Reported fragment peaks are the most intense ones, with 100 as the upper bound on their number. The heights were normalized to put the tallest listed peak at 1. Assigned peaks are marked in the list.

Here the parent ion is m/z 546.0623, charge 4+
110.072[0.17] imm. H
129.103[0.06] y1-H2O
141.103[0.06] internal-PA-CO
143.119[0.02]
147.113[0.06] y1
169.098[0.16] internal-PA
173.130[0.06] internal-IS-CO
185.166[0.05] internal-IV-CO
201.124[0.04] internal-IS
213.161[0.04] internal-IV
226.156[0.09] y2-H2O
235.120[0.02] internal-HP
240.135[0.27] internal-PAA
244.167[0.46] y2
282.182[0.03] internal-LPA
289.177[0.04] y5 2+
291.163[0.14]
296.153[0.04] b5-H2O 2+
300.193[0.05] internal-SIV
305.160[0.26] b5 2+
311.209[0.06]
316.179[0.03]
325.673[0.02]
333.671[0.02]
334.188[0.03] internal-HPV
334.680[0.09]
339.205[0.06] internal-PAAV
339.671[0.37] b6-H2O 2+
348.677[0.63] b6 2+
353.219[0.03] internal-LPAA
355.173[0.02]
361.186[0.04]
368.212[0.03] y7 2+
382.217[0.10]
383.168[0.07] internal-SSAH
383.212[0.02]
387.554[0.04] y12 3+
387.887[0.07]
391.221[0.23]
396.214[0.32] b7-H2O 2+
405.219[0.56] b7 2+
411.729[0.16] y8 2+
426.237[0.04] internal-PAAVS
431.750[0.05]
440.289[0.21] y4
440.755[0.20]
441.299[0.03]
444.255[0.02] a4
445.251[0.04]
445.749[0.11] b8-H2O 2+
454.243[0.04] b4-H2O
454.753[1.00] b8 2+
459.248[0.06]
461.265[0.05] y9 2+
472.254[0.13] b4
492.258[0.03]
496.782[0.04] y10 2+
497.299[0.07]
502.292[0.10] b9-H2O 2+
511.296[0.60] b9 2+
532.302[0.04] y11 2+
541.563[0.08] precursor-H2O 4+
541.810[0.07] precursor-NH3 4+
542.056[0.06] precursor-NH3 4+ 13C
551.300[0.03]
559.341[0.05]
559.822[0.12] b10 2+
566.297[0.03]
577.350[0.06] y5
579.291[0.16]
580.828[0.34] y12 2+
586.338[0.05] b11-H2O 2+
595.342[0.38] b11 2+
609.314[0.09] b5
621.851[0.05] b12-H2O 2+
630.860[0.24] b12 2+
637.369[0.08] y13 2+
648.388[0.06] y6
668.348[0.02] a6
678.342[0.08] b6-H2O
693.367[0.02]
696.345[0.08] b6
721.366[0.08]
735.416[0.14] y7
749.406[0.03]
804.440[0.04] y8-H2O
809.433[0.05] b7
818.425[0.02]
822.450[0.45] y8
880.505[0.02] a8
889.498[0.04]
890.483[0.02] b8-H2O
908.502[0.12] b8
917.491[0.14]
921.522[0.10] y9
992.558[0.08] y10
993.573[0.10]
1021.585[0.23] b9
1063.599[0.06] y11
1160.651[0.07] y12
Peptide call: RDISHSIVLPAAVSSAHPVPK
Probability: 99%
Mods: none
Elemental formula: C97H161N29O28
Precursor error: +6.2 ppm
Matched intensity: 83%
From protein: Methionine aminopeptidase 1D, mitochondrial (METAP1D, Q6UB28)
Protein's organism: Homo sapiens
Measured neutral mass: 2180.220 Da

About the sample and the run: The material is from Homo sapiens. Acquired with HCD fragmentation.